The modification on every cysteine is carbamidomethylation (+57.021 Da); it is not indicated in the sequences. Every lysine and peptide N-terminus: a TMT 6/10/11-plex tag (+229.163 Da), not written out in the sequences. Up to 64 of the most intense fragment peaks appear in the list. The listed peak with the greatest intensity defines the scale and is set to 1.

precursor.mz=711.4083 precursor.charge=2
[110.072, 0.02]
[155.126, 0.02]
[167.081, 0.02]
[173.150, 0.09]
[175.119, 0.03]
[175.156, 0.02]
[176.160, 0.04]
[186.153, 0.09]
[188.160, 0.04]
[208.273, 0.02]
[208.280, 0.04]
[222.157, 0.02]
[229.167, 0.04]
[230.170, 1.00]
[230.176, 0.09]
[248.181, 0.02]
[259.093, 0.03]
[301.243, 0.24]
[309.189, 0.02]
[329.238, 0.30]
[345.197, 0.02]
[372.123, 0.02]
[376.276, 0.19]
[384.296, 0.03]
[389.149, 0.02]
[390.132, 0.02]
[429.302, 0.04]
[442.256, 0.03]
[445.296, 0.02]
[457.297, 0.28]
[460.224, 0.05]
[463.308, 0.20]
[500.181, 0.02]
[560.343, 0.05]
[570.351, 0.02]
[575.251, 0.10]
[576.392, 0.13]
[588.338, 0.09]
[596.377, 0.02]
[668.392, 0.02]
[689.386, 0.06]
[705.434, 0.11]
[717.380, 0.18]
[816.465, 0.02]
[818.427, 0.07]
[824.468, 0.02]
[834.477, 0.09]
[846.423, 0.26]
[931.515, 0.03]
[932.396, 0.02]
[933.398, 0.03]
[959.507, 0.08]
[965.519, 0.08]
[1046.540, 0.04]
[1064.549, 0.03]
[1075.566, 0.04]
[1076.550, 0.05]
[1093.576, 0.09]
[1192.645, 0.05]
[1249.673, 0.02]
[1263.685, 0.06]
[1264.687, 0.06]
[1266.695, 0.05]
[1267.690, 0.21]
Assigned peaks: whole tag (230.170), EE internal (259.093), a1 (301.243), b1 (329.238), MEE-H2O internal (372.123), y1 (376.276), QME internal (389.149), MEE internal (390.132), a2 (429.302), y2-H2O (445.296), b2 (457.297), y2 (463.308), a3 (560.343), y3 (576.392), b3 (588.338), a4 (689.386), y4 (705.434), b4 (717.380), y5-H2O (816.465), a5 (818.427), y5 (834.477), b5 (846.423), a6 (931.515), b6 (959.507), y6 (965.519), b7 (1046.540), y7-H2O (1075.566), y7-NH3 (1076.550), y7 (1093.576)
Interpretation: VQMEELSK, probability 99%
PTMs: only the fixed ones
Precursor mass error: +1.3 ppm
Share of listed intensity explained: 73%
Bond coverage: 7 of 7
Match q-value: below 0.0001
Observed mass: 1420.802 Da
Order not fixed by the main ion series: none

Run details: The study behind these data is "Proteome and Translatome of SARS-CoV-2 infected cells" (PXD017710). Biological source: Homo sapiens. Digestion: trypsin. Peptides were fragmented with HCD and the spectra were recorded on Q Exactive HF.